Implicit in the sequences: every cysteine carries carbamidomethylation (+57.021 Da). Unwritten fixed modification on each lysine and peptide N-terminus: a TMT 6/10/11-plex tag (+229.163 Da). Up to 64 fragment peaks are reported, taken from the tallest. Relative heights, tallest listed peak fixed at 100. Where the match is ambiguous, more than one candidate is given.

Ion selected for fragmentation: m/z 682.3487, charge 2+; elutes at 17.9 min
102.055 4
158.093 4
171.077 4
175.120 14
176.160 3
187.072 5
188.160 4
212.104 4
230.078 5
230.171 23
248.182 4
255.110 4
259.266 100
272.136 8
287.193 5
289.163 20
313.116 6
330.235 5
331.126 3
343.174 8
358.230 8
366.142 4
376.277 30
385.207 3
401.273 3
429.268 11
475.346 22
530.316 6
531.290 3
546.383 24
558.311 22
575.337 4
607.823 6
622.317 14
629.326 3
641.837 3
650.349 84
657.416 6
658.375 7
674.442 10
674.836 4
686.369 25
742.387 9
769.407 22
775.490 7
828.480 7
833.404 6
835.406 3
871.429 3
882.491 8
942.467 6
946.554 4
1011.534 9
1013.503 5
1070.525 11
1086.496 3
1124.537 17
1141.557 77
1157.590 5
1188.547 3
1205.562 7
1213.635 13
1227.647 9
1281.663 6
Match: GAAEQM(+15.99)IENR
Certainty: 90%
PTMs: oxidation on M6; Precursor mass error: +4.7 ppm; Intensity explained: 42%; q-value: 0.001; Protein match: Uncharacterized HTH-type transcriptional regulator YwhA (ywhA, P70993); Location: 102-111; Organism: Bacillus subtilis; Observed mass: 1362.683 Da
Fragment ions:
650.349	precursor-CH4SO(2+)
686.369	b(5)
230.171	whole tag
769.407	b(6)-CH4SO
558.311	b(4)
289.163	y(2)
175.120	y(1)
429.268	b(3)
742.387	y(6)-CH4SO
1011.534	b(8)-CH4SO
272.136	y(2)-NH3
358.230	b(2)
882.491	b(7)-CH4SO
658.375	a(5)
942.467	y(8)-CH4SO
530.316	a(4)
833.404	b(6)
287.193	b(1)
1013.503	y(9)-CH4SO
330.235	a(2)
102.055	imm. E
158.093	y(1)-NH3
531.290	y(4)
401.273	a(3)
871.429	y(7)-CH4SO

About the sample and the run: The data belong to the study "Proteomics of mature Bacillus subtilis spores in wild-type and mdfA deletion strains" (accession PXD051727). The sample was prepared from Bacillus subtilis PY79. The sample: strain: PY79; material: mature spores; extract: high pH reversed-phase peptide fraction; fraction: 1. Protease: trypsin. Data were collected on Orbitrap Fusion.